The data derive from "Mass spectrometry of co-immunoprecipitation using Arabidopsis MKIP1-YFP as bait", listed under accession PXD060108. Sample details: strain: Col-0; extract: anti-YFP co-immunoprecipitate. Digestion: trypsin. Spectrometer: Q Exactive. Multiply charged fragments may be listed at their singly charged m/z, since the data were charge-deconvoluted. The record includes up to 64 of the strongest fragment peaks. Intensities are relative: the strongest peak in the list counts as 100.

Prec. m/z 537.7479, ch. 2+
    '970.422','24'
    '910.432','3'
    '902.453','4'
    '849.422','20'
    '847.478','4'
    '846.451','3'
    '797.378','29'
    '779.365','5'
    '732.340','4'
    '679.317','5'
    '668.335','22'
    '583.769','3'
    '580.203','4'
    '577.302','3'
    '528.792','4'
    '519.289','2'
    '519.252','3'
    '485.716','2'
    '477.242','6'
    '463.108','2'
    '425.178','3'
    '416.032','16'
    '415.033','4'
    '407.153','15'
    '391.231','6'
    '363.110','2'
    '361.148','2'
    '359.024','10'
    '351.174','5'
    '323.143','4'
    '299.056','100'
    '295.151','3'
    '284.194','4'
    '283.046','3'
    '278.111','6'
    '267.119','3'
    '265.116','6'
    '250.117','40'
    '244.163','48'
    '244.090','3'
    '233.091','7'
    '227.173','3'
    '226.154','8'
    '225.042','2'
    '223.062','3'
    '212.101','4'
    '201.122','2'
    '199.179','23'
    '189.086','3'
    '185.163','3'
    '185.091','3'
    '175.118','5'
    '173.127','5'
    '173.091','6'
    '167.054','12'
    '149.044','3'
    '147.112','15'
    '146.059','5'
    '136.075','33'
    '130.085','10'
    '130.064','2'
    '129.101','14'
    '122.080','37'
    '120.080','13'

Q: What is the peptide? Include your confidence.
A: NYENYFPK, probability 99%

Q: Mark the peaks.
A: 120.080: imm F | 129.101: y1-H2O | 130.085: y1-NH3 | 136.075: imm Y | 147.112: y1 | 226.154: y2-H2O | 244.163: y2 | 250.117: a2 | 278.111: b2 | 391.231: y3 | 407.153: b3 | 425.178: internal-NYF | 668.335: y5 | 779.365: y6-H2O | 797.378: y6

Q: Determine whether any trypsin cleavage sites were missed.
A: None present.